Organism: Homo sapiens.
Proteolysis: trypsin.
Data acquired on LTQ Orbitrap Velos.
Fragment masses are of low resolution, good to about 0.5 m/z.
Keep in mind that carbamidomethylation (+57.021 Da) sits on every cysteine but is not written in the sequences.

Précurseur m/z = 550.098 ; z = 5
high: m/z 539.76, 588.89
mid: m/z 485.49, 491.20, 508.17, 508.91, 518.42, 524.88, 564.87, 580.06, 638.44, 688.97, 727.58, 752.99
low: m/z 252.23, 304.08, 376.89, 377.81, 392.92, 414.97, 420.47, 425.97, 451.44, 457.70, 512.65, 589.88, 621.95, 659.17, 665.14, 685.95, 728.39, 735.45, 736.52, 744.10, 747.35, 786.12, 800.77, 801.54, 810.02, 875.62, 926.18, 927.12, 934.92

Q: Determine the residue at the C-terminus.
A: It is lysine (K).

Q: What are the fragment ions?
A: y4++ at 252.23 | y6 +ED at 747.35 | y9++ +STI at 524.88 | y10++ +Q at 588.89 | y11++ +V at 638.44 | y12++ +T at 688.97 | y13++ +Q at 752.99 | y14++ +N at 810.02 | y17+++ +FNL at 665.14 | b7++ at 451.44 | b8++ +N at 508.17 | b9++ +L at 564.87 | b10++ +N at 621.95 | b11++ +Q at 685.95 | b11+++ at 457.70 | b12++ +T at 736.52 | b13++ +V at 786.12 | y13-H2O++ at 744.10 | b12-H2O++ at 727.58 | y4-H2O or b12-H2O+++ at 485.49

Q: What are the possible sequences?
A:
  K(+8.01)HFGEFFNLNQTVQSTIEDIK(+8.01)VK(+8.01) [0.99]

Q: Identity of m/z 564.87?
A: For m/z 564.87, the assignment is b9++: the first 9 residues (KHFGEFFNL), charge 2+.

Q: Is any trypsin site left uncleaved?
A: It has none.

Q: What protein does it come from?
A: Interferon-induced GTP-binding protein Mx2 (MX2, P20592), residues 537 to 559.

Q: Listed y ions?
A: y4, y6, y9, y10, y11, y12, y13, y14 and y17.